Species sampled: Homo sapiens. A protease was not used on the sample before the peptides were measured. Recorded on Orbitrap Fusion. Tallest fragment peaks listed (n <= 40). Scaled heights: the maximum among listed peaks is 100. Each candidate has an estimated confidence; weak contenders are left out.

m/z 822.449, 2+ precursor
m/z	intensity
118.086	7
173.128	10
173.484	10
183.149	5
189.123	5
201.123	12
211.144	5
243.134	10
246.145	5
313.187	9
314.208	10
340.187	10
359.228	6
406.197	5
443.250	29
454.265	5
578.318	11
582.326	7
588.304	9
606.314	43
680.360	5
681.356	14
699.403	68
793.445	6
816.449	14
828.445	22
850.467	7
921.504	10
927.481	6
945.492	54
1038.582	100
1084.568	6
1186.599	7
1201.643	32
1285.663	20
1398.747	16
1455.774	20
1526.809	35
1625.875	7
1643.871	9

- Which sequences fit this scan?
  SILEYPIEPSGVLGAV (99%)

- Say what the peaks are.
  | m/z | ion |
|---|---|
| 118.086 | y1 |
| 173.128 | a2 |
| 183.149 | int(PI-CO) |
| 189.123 | y2 |
| 201.123 | b2 |
| 211.144 | int(PI) |
| 243.134 | int(LE) |
| 246.145 | y3 |
| 314.208 | b3 |
| 340.187 | int(PIE) |
| 359.228 | y4 |
| 406.197 | int(LEY) |
| 443.250 | b4 |
| 454.265 | int(PSGVL) |
| 578.318 | a5 |
| 588.304 | b5-H2O |
| 606.314 | b5 |
| 699.403 | y8 |
| 816.449 | b7 |
| 828.445 | y9 |
| 927.481 | b8-H2O |
| 945.492 | b8 |
| 1038.582 | y11 |
| 1186.599 | b11 |
| 1201.643 | y12 |
| 1285.663 | b12 |
| 1398.747 | b13 |
| 1455.774 | b14 |
| 1526.809 | b15 |

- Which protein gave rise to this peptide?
  KH domain-containing RNA-binding protein QKI (QKI, Q96PU8), residues 299 to 314.

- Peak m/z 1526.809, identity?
  At m/z 1526.809: b15, corresponding to the first 15 residues (SILEYPIEPSGVLGA), charge 1+.

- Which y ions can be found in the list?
  y1, y2, y3, y4, y8, y9, y11 and y12.